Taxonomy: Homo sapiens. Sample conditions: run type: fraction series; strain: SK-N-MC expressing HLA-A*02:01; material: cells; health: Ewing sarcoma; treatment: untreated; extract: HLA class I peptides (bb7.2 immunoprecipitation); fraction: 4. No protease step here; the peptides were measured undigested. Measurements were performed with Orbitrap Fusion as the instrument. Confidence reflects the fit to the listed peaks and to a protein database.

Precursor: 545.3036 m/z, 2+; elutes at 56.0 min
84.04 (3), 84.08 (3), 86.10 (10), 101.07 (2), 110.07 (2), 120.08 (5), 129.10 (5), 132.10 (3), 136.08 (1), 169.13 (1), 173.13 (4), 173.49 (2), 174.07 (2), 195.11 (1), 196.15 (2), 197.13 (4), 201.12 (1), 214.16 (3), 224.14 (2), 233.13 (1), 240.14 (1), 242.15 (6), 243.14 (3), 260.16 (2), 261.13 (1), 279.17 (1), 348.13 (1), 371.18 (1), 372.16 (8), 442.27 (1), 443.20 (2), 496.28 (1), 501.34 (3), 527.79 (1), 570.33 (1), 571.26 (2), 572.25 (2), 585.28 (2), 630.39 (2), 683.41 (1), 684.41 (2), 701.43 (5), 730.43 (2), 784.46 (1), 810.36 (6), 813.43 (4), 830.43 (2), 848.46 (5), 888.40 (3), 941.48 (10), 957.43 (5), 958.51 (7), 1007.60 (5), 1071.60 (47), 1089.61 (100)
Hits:
* QLM(+15.99)AEKLQL | very strong, 99%
PTMs: oxidation on M3 | Elemental formula: C47H84N12O15S | Theoretical neutral mass: 1088.5900 Da | Share of listed intensity explained: 62% | Backbone bonds with an ion: 6 of 8 | Protein match: Myosin-9 (MYH9, P35579) | Position in protein: 877-885 | Taxon: Homo sapiens | Measured neutral mass: 1088.593 Da | Residues the ladder does not order: Q1-L2, K6-L7
Explained peaks: 84.04 -> imm E-H2O, 84.08 -> imm K-NH3, 86.10 -> imm L/I, 101.07 -> a1, 132.10 -> y1, 214.16 -> a2, 224.14 -> b2-H2O, 242.15 -> b2, 243.14 -> y2-NH3, 260.16 -> y2, 348.13 -> internal-M(+15.99)AE, 371.18 -> b3-H2O, 372.16 -> b3-NH3, 442.27 -> internal-AEKL, 443.20 -> b4-NH3, 501.34 -> y4, 571.26 -> b5-H2O, 572.25 -> b5-NH3, 630.39 -> y5, 683.41 -> y6-H2O, 701.43 -> y6, 784.46 -> y7-CH4SO, 813.43 -> b7-NH3, 848.46 -> y7, 941.48 -> b8-NH3, 958.51 -> b8, 1089.61 -> p